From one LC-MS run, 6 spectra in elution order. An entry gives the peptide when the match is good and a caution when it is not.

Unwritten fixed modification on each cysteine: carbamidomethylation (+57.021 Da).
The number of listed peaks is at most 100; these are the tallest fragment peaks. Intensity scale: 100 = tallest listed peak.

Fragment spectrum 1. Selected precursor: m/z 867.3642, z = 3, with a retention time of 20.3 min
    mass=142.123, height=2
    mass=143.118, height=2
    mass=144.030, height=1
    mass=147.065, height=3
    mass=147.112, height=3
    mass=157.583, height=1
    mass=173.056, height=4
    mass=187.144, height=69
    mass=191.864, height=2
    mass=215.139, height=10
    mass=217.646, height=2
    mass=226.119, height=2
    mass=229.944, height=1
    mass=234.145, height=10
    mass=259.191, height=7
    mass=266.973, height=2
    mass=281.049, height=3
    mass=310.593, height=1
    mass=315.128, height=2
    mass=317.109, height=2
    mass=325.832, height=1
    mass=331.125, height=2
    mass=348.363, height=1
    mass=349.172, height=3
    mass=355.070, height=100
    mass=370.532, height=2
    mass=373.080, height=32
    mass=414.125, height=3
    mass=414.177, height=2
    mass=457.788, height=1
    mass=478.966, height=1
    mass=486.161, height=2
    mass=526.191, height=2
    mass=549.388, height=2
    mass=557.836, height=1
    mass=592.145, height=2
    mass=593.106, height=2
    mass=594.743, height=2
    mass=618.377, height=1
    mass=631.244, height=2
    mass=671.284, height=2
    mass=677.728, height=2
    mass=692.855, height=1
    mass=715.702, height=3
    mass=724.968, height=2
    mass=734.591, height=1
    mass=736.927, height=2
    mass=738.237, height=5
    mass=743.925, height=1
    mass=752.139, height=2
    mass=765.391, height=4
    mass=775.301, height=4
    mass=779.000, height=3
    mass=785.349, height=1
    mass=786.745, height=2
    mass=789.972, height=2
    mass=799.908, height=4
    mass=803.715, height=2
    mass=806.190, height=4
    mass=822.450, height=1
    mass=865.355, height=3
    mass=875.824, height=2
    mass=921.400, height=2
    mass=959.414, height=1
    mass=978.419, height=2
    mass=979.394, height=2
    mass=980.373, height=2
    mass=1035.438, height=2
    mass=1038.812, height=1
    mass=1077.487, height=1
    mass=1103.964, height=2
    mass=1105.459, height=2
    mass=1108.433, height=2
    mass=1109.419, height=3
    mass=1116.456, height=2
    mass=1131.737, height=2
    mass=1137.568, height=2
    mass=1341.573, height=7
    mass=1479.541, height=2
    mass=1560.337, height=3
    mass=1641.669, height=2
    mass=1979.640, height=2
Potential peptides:
- TLNGGSDAQDGN[+0.9840]QPQHNGESNEDSK: 45%
- TLNGGSDAQDGNQ[+0.9840]PQHNGESNEDSK: 30%
- TLN[+0.9840]GGSDAQDGNQPQHNGESNEDSK: 10%
- anything else: 15%
Same sequence; the site is what is uncertain.
Assignments under the best match: 147.112 -> y1 | 187.144 -> a2 | 215.139 -> b2 | 234.145 -> y2 | 315.128 -> internal DAQ | 317.109 -> internal GGSD | 331.125 -> internal ESN | 349.172 -> y3 | 671.284 -> y12++ | 865.355 -> y8 | 959.414 -> b10 | 978.419 -> y18++ | 979.394 -> y9 | 1116.456 -> y10 | 1341.573 -> y12 | 1641.669 -> y15

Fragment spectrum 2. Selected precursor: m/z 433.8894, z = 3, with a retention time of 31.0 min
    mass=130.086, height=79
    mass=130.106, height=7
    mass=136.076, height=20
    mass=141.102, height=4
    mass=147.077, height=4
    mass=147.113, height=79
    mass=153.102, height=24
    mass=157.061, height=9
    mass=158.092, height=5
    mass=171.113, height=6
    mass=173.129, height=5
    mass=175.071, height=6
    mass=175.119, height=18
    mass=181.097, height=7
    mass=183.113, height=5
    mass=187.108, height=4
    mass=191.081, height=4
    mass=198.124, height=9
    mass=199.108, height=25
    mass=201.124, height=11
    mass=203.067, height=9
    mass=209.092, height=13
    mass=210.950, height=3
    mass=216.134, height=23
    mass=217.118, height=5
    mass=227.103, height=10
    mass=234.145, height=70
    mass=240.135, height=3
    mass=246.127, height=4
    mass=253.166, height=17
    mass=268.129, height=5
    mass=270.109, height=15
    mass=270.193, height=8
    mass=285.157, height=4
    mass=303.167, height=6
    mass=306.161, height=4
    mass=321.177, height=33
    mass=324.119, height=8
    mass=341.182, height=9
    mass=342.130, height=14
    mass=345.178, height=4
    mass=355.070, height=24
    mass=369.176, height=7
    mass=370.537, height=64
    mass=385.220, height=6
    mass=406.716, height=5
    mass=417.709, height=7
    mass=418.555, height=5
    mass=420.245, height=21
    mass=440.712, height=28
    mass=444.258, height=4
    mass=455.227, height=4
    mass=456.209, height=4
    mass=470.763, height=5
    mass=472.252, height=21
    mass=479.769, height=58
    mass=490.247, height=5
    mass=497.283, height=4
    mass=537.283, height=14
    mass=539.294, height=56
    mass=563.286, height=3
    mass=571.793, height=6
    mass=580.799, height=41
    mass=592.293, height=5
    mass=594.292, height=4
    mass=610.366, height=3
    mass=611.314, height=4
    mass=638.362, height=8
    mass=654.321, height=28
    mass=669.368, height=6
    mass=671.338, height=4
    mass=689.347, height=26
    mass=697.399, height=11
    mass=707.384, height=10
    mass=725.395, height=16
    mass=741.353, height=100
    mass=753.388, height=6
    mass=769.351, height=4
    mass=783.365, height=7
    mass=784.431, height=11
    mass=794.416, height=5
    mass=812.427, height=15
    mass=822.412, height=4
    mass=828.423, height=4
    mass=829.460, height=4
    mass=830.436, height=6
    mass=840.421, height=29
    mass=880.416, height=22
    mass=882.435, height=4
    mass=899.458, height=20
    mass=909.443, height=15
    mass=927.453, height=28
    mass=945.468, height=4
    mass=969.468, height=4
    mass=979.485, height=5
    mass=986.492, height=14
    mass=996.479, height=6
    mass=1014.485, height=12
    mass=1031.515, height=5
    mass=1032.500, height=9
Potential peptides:
- [+42.0106]-PSDLRPGDVSSK: 99%
Formula: C54H90N16O21
Monoisotopic mass: 1298.6466 Da
Assignments: 130.086 -> y1-NH3 | 147.077 -> internal SS-CO | 147.113 -> y1 | 157.061 -> internal SS-H2O | 175.071 -> internal SS | 187.108 -> internal VS | 199.108 -> a2 | 203.067 -> internal SD | 209.092 -> b2-H2O | 216.134 -> y2-H2O | 217.118 -> y2-NH3 | 227.103 -> b2 | 234.145 -> y2 | 270.109 -> internal PGD | 270.193 -> internal LR | 303.167 -> y3-H2O | 306.161 -> b5++ | 321.177 -> y3 | 324.119 -> b3-H2O | 342.130 -> b3 | 345.178 -> y7++ | 369.176 -> internal PGDV | 385.220 -> internal DLR | 420.245 -> y4 | 440.712 -> b8++ | 456.209 -> internal PGDVS | 470.763 -> y9-H2O++ | 472.252 -> internal SDLR | 479.769 -> y9++ | 490.247 -> b9++ | 537.283 -> y10++ | 571.793 -> y11-H2O++ | 580.799 -> y11++ | 592.293 -> y6 | 594.292 -> b5-NH3 | 611.314 -> b5 | 671.338 -> y7-H2O | 689.347 -> y7 | 828.423 -> y8-NH3 | 880.416 -> b8 | 979.485 -> b9

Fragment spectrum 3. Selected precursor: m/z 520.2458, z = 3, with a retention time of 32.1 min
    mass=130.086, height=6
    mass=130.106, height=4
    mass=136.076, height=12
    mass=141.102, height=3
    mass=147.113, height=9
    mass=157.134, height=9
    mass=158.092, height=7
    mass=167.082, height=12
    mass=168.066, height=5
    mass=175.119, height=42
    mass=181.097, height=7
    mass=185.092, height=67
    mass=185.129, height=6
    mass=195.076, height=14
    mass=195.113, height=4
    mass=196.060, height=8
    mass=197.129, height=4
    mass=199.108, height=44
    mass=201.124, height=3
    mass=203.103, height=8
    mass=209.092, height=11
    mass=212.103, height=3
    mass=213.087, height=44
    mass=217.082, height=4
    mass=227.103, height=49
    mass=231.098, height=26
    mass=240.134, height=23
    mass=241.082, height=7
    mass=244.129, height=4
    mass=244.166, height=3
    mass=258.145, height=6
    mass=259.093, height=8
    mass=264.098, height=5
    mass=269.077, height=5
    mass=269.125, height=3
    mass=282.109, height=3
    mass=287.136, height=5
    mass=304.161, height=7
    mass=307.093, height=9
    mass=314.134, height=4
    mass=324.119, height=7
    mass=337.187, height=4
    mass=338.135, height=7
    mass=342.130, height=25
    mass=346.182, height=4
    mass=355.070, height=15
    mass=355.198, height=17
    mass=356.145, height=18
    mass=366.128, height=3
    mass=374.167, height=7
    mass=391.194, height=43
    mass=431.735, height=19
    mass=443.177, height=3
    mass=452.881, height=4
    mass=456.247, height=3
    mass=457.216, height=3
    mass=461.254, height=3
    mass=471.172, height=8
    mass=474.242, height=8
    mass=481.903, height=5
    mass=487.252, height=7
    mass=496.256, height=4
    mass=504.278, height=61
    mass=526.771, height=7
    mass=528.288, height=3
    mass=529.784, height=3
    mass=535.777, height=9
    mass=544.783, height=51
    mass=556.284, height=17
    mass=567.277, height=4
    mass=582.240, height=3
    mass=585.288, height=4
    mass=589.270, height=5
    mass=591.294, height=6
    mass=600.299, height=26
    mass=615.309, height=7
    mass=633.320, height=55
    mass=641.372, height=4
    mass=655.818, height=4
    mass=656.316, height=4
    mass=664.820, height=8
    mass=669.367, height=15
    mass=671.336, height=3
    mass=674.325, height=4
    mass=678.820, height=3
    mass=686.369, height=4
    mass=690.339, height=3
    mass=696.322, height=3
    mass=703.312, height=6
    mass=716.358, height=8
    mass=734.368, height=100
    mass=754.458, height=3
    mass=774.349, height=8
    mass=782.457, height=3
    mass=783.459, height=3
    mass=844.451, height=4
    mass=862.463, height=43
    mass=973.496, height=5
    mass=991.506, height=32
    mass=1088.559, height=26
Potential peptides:
- DPEEPEKTELSER: 99%
Formula: C64H103N17O28
Monoisotopic mass: 1557.7158 Da
Assignments: 158.092 -> y1-NH3 | 175.119 -> y1 | 185.092 -> a2 | 195.076 -> b2-H2O | 199.108 -> internal PE-CO | 201.124 -> internal LS | 203.103 -> internal TE-CO | 209.092 -> internal PE-H2O | 213.087 -> b2 | 217.082 -> internal SE | 227.103 -> internal PE | 231.098 -> internal TE | 240.134 -> internal EK-H2O | 241.082 -> internal EE-H2O | 244.129 -> y4-NH3++ | 258.145 -> internal EK | 259.093 -> internal EE | 287.136 -> y2-NH3 | 304.161 -> y2 | 314.134 -> a3 | 324.119 -> b3-H2O | 337.187 -> internal PEK-H2O | 338.135 -> internal PEE-H2O | 342.130 -> b3 | 355.198 -> internal PEK | 356.145 -> internal PEE | 374.167 -> y3-NH3 | 391.194 -> y3 | 431.735 -> y7++ | 443.177 -> a4 | 456.247 -> internal PEKT | 471.172 -> b4 | 481.903 -> y12+++ | 487.252 -> y4-NH3 | 496.256 -> y8++ | 504.278 -> y4 | 535.777 -> y9-H2O++ | 544.783 -> y9++ | 582.240 -> internal PEEPE | 585.288 -> internal PEKTE | 600.299 -> y10-H2O++ | 615.309 -> y5-H2O | 633.320 -> y5 | 664.820 -> y11-H2O++ | 716.358 -> y6-H2O | 734.368 -> y6 | 844.451 -> y7-H2O | 862.463 -> y7 | 973.496 -> y8-H2O | 991.506 -> y8 | 1088.559 -> y9

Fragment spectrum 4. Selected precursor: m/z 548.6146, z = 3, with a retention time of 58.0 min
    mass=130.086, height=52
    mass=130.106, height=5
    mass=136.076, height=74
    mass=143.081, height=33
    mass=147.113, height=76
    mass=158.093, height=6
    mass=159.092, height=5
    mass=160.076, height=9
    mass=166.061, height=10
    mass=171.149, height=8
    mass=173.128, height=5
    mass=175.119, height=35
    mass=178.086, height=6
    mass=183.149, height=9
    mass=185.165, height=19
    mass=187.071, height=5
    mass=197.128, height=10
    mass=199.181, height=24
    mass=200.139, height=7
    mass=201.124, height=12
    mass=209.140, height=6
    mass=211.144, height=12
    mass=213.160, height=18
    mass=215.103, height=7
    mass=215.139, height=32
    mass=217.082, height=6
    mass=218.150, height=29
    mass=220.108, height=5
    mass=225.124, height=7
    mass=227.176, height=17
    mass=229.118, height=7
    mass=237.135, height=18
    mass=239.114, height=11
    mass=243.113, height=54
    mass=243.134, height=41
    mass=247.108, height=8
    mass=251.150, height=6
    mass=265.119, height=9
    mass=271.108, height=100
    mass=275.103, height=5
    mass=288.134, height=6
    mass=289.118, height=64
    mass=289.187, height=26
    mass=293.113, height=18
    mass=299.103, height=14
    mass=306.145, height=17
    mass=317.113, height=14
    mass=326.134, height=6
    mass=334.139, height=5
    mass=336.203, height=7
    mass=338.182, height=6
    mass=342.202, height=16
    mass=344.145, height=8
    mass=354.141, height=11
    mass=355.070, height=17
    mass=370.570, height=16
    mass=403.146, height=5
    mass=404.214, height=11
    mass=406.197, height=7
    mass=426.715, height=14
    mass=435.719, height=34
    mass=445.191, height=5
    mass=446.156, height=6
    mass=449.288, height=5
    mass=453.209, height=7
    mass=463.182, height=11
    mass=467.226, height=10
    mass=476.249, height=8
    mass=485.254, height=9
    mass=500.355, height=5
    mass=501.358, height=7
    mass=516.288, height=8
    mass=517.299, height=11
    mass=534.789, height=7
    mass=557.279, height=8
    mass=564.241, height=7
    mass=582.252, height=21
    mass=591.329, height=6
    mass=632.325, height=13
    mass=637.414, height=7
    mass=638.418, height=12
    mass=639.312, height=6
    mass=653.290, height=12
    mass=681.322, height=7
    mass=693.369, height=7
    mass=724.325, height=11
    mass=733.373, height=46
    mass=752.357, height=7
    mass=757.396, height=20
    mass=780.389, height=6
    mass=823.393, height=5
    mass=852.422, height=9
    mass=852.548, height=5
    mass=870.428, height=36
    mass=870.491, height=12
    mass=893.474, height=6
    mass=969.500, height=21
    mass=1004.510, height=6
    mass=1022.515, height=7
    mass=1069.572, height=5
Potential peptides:
- [+42.0106]-QYELVVHTDIDAAK: 99%
Formula: C73H114N18O25
Monoisotopic mass: 1642.8203 Da
Assignments: 130.086 -> y1-NH3 | 136.076 -> immonium Y | 143.081 -> a1 | 147.113 -> y1 | 200.139 -> y2-H2O | 201.124 -> y2-NH3 | 218.150 -> y2 | 289.187 -> y3 | 306.145 -> a2 | 317.113 -> b2-NH3 | 334.139 -> b2 | 336.203 -> internal VVH | 338.182 -> internal VHT | 342.202 -> internal ELV | 344.145 -> internal DID | 354.141 -> internal HTD | 404.214 -> y4 | 406.197 -> internal YEL | 426.715 -> y8-H2O++ | 435.719 -> y8++ | 445.191 -> internal TDID | 446.156 -> b3-NH3 | 449.288 -> internal LVVH | 453.209 -> internal VHTD | 463.182 -> b3 | 467.226 -> internal HTDI | 476.249 -> y9-H2O++ | 485.254 -> y9++ | 517.299 -> y5 | 534.789 -> y10++ | 591.329 -> y11++ | 632.325 -> y6 | 733.373 -> y7 | 852.422 -> y8-H2O | 870.428 -> y8 | 969.500 -> y9

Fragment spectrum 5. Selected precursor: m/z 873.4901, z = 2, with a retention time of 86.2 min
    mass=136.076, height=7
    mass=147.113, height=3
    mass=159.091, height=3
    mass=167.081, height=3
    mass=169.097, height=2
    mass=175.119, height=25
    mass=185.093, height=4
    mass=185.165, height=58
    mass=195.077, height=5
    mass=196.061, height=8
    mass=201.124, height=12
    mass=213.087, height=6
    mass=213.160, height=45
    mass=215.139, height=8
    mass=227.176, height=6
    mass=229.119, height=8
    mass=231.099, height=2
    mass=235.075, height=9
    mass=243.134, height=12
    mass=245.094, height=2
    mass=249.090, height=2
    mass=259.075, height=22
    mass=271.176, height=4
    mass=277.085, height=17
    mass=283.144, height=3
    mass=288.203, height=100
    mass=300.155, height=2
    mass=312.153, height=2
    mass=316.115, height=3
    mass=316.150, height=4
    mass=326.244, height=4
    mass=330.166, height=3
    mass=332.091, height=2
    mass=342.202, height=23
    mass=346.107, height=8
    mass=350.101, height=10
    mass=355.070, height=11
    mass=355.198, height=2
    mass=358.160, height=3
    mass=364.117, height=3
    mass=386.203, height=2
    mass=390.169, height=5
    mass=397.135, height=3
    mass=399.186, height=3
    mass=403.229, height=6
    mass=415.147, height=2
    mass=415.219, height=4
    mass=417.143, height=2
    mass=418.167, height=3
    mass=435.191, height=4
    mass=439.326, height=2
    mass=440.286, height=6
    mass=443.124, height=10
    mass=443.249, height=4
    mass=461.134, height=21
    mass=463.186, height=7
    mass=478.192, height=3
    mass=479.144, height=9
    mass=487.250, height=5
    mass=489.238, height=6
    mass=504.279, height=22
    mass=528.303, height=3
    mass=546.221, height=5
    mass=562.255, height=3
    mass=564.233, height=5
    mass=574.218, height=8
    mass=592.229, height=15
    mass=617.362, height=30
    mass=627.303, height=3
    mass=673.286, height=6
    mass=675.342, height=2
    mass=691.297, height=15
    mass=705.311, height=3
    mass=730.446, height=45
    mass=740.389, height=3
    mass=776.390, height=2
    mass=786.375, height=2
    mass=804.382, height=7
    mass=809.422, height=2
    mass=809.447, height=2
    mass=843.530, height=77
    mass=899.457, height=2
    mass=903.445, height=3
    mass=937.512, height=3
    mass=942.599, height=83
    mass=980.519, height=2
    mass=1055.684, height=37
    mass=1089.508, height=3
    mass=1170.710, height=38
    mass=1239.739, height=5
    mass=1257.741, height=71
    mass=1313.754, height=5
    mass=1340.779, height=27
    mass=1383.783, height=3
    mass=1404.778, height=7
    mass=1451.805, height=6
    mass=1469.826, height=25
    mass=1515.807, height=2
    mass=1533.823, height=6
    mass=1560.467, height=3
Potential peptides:
- VLEM[+15.9949]SDIVLLITDIR: 99%
Formula: C77H136N18O25S
Monoisotopic mass: 1744.9645 Da
Assignments: 175.119 -> y1 | 185.165 -> a2 | 201.124 -> internal DI-CO | 213.160 -> b2 | 215.139 -> internal IT | 227.176 -> internal LL | 229.119 -> internal DI | 235.075 -> internal M[+15.9949]S | 243.134 -> internal LE | 249.090 -> internal EM[+15.9949]-CO | 259.075 -> internal EM[+15.9949]-H2O | 271.176 -> y2-NH3 | 277.085 -> internal EM[+15.9949] | 288.203 -> y2 | 312.153 -> internal ITD-H2O | 316.150 -> internal SDI | 326.244 -> internal IVL | 330.166 -> internal ITD | 332.091 -> internal M[+15.9949]SD-H2O | 342.202 -> b3 | 346.107 -> internal EM[+15.9949]S-H2O | 350.101 -> internal M[+15.9949]SD | 364.117 -> internal EM[+15.9949]S | 386.203 -> y3-NH3 | 390.169 -> internal LEM[+15.9949] | 403.229 -> y3 | 415.219 -> internal SDIV | 439.326 -> internal IVLL | 443.249 -> internal LITD | 463.186 -> internal M[+15.9949]SDI | 479.144 -> internal EM[+15.9949]SD | 487.250 -> y4-NH3 | 489.238 -> b4 | 504.279 -> y4 | 617.362 -> y5 | 627.303 -> b6-CH4SO | 673.286 -> b6-H2O | 691.297 -> b6 | 730.446 -> y6 | 776.390 -> a7 | 786.375 -> b7-H2O | 804.382 -> b7 | 843.530 -> y7 | 903.445 -> b8 | 942.599 -> y8 | 1055.684 -> y9 | 1170.710 -> y10 | 1239.739 -> y11-H2O | 1257.741 -> y11 | 1340.779 -> y12-CH4SO | 1404.778 -> y12 | 1469.826 -> y13-CH4SO | 1515.807 -> y13-H2O | 1533.823 -> y13

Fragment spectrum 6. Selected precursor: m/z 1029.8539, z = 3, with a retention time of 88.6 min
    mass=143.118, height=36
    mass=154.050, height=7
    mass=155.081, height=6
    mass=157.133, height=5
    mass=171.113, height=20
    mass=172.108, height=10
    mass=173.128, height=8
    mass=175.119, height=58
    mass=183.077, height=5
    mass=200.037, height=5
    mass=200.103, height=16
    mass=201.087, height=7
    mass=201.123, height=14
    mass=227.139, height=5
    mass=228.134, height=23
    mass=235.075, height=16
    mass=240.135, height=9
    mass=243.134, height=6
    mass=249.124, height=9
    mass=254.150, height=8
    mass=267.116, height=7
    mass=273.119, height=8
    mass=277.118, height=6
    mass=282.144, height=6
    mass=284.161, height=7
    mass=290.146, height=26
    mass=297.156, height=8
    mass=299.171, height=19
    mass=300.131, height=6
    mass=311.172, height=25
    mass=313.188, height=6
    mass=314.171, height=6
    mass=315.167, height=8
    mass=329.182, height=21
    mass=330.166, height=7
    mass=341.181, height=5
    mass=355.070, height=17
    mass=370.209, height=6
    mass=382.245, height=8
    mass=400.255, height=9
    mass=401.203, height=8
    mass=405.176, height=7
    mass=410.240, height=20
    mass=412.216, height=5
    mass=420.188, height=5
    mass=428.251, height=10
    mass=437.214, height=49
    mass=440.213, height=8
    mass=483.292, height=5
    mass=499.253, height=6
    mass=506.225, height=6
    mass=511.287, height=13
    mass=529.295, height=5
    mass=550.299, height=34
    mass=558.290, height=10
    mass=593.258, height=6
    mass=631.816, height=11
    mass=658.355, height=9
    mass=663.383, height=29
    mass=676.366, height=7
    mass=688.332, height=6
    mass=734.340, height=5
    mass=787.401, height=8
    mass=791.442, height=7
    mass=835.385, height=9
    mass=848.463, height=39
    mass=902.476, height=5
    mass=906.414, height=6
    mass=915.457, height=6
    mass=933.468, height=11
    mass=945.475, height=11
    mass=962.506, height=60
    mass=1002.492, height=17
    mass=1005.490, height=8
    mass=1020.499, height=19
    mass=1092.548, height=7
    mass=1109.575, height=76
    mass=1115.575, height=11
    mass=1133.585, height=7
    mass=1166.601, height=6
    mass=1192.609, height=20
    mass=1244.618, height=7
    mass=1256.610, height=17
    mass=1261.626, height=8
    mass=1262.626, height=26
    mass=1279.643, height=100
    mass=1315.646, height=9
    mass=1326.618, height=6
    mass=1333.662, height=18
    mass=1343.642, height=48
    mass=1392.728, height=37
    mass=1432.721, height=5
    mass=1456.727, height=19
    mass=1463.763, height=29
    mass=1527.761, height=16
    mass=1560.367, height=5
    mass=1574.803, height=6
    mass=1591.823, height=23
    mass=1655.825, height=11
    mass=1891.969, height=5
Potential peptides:
- GIGTVTFEQSIEAVQAISM[+15.9949]FNGQLLFDR: 99%
Formula: C137H215N35O44S
Monoisotopic mass: 3086.5383 Da
Assignments: 143.118 -> a2 | 171.113 -> b2 | 172.108 -> internal QA-CO | 173.128 -> internal TV-CO | 175.119 -> y1 | 183.077 -> internal EA-H2O | 200.103 -> internal QA | 201.087 -> internal EA | 201.123 -> internal TV | 228.134 -> b3 | 235.075 -> internal SM[+15.9949] | 243.134 -> internal IE | 249.124 -> internal TF | 273.119 -> y2-NH3 | 277.118 -> internal FE | 290.146 -> y2 | 299.171 -> internal AVQ | 300.131 -> internal NGQ | 311.172 -> b4-H2O | 313.188 -> internal QAI | 314.171 -> internal IEA | 329.182 -> b4 | 330.166 -> internal SIE | 370.209 -> internal AVQA | 400.255 -> a5 | 401.203 -> internal SIEA | 405.176 -> internal FEQ | 410.240 -> b5-H2O | 420.188 -> y3-NH3 | 428.251 -> b5 | 437.214 -> y3 | 506.225 -> internal TFEQ | 511.287 -> b6-H2O | 529.295 -> b6 | 550.299 -> y4 | 658.355 -> b7-H2O | 663.383 -> y5 | 676.366 -> b7 | 787.401 -> b8-H2O | 791.442 -> y6 | 848.463 -> y7 | 915.457 -> b9-H2O | 933.468 -> b9 | 945.475 -> y8-NH3 | 962.506 -> y8 | 1002.492 -> b10-H2O | 1020.499 -> b10 | 1092.548 -> y9-NH3 | 1109.575 -> y9 | 1115.575 -> b11-H2O | 1133.585 -> b11 | 1192.609 -> y10-CH4SO | 1244.618 -> b12-H2O | 1256.610 -> y10 | 1262.626 -> b12 | 1279.643 -> y11-CH4SO | 1315.646 -> b13-H2O | 1326.618 -> y11-NH3 | 1333.662 -> b13 | 1343.642 -> y11 | 1392.728 -> y12-CH4SO | 1432.721 -> b14 | 1456.727 -> y12 | 1463.763 -> y13-CH4SO | 1527.761 -> y13 | 1591.823 -> y14-CH4SO | 1655.825 -> y14

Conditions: Organism: Homo sapiens. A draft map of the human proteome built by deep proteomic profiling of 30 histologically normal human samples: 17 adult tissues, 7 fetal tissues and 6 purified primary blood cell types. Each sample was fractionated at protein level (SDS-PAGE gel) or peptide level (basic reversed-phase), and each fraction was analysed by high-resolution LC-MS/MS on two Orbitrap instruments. The sample: clinical group: histologically normal; time: fetal; material: ovary; extract: SDS-PAGE gel protein fractionation; method: gel fractionation, LTQ Orbitrap Velos; fraction: 10. enzyme=trypsin. The fragmentation method was HCD.